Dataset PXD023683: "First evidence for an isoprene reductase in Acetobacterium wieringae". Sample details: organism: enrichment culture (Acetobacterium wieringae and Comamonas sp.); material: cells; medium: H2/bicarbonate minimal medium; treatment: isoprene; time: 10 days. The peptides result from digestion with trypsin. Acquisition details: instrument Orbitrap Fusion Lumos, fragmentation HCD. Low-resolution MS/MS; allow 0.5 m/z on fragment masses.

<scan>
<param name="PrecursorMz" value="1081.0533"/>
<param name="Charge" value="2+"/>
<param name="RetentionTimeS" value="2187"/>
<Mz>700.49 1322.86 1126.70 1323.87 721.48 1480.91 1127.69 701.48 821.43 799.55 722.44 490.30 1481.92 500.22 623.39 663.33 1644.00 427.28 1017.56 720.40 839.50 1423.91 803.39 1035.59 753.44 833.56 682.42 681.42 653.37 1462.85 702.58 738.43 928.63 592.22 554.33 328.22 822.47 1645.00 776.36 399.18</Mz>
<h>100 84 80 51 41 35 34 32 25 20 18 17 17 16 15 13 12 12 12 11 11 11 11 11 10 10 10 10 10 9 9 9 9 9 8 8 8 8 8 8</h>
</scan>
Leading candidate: AN(+0.98)TETYGTPVPTEVPLTIEK
Confidence: high
Could also be: -
Calculated monoisotopic mass: 2160.0838 Da; Share of listed intensity explained: 87%; Backbone bonds with an ion: 8 of 19; Neutral mass: 2160.092 Da; Order not shown by the fragments: A1-T5, P9-V10, P11-T12, P15-K20
Ion assignments:
700.49 y6
1322.86 y12
1126.70 y10
1323.87 y12 13C
721.48 b7-17
1480.91 y14
1127.69 y10 13C
701.48 y6 13C
821.43 b8-18
799.55 y7
722.44 b7-17 13C
490.30 y4 or a5
1481.92 y14 13C
500.22 b5-18
663.33 b6-18
1644.00 y15
1017.56 b10-18
720.40 b7-18
839.50 b8
1423.91 y13
1035.59 b10
682.42 y6-18
681.42 b6
653.37 a6
1462.85 y14-18
738.43 b7
928.63 y8
1645.00 y15 13C
399.18 b4-18